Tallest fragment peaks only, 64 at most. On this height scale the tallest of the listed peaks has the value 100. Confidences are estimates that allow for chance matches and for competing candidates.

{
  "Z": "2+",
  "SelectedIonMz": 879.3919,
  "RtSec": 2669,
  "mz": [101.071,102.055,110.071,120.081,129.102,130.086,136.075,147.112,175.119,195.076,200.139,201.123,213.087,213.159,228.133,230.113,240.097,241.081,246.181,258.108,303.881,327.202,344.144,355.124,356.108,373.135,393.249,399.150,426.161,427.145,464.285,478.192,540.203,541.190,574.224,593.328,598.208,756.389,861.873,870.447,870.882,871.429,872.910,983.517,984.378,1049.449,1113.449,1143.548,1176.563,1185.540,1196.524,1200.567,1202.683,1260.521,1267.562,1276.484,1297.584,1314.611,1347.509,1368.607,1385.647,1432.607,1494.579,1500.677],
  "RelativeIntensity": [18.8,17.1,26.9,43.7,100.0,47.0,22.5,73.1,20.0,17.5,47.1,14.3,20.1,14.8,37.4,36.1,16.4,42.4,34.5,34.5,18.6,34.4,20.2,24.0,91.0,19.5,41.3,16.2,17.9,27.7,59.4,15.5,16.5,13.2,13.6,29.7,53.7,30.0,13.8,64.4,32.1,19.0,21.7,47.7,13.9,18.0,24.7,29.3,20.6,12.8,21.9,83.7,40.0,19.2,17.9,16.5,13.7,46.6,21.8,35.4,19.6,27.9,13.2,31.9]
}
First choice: QEDANGC[Carbamidomethyl]INYEAFVK
How sure: confident, 99%
Matched intensity: 70%; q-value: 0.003; Protein: Myosin light chain 4 (MYL4, P12829); Residues: 178-192; Species: Homo sapiens; Precursor neutral mass: 1756.769 Da; Peptide ends: one end was not made by the enzyme; Residues the ladder does not order: Q1-E2, I8-N9
Explained peaks:
y1-H2O	129.10
b3-NH3	356.11
y10	1200.57
y1	147.11
y4	464.29
b6-NH3	598.21
y8	983.52
int IN-CO	200.14
y1-NH3	130.09
y11	1314.61
F immonium	120.08
b2-NH3	241.08
y3	393.25
int IN	228.13
a2	230.11
b2	258.11
y2	246.18
precursor-NH3++	870.88
y13	1500.68
y6	756.39
y5	593.33
y9	1143.55
b4-NH3	427.15
b3-H2O	355.12
Y immonium	136.08
y12	1385.65
b3	373.14
a1	101.07
b4-H2O	426.16
E immonium	102.06
b5-H2O	540.20
b11-H2O	1276.48
b2-H2O	240.10
int NYEA	478.19
b9-H2O	984.38
y11-NH3	1297.58
b5-NH3	541.19
b13-H2O	1494.58

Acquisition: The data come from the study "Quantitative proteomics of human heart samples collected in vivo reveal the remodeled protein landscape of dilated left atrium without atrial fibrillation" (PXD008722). This sample is of Homo sapiens origin. The sample: material: right atrium biopsy; clinical group: mitral valve regurgitation; fraction: 3. Cleaved with trypsin. Spectra were recorded on Q Exactive using HCD fragmentation.